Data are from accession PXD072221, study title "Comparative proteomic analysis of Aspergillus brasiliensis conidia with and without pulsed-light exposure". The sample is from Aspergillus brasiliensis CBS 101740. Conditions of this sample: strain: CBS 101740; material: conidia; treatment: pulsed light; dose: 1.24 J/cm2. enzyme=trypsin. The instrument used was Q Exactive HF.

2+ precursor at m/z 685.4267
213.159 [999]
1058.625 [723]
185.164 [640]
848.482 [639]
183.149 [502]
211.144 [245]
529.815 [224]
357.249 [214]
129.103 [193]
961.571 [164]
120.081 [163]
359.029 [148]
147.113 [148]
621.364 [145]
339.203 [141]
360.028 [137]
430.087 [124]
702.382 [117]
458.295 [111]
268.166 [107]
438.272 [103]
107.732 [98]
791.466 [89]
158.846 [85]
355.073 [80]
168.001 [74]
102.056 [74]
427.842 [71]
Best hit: LVVPIGAVYTPLK
Chance of being right: 0.99
Other possibilities: -
Intensity explained: 82%
Cleavages seen: 9 of 12
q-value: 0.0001
Taxon: Aspergillus brasiliensis
Observed mass: 1368.839 Da
Labelled peaks: 129.10 -> y1-18; 147.11 -> y1; 183.15 -> int. PI-28; 185.16 -> a2; 211.14 -> int. PI; 213.16 -> b2; 268.17 -> int. PIG; 339.20 -> int. PIGA; 357.25 -> y3; 438.27 -> int. PIGAV; 458.30 -> y4; 529.82 -> y10^2+; 621.36 -> y5; 791.47 -> y7; 848.48 -> y8; 961.57 -> y9; 1058.63 -> y10